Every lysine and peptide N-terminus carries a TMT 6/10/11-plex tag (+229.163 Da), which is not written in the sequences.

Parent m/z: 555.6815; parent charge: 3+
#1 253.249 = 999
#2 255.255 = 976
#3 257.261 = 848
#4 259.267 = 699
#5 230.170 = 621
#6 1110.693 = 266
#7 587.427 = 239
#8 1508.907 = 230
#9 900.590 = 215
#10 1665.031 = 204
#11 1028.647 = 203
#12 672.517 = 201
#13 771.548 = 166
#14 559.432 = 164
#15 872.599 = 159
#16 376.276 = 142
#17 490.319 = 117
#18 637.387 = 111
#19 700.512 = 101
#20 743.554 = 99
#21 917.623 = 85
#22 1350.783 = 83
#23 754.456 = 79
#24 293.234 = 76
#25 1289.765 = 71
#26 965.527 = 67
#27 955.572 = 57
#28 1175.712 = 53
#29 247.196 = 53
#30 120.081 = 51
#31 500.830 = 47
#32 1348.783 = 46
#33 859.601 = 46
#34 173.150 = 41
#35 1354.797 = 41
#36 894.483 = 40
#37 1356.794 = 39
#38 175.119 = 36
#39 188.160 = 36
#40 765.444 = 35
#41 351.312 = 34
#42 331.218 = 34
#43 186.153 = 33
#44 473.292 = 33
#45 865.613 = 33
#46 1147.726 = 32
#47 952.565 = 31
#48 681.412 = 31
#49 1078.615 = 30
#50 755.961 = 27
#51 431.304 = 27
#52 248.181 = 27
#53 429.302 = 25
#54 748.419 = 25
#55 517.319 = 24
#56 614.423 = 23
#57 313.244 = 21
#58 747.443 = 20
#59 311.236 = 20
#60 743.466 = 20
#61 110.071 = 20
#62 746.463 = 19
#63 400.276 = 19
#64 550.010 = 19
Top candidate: KIAEQFNK
Estimated probability: 50%
Runners-up: KLAEQFNK (50%)
Assigned peaks, taking the likeliest candidate: Imm-F = 120.081, cleaved tag = 230.170, y1 = 376.276, y2-NH3 = 473.292, y2 = 490.319, precursor-NH3+++ = 550.010, a1 = 559.432, b1 = 587.427, y3 = 637.387, a2 = 672.517, b2 = 700.512, a3 = 743.554, y4-NH3 = 748.419, y4 = 765.444, b3 = 771.548, a4 = 872.599, y5 = 894.483, b4 = 900.590, y6 = 965.527, b5 = 1028.647, y7 = 1078.615, a6 = 1147.726, b6 = 1175.712, b7 = 1289.765, precursor = 1665.031

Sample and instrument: Taxonomy: Lathyrus oleraceus subsp. oleraceus. The peptides result from digestion with trypsin. Instrument: Q Exactive.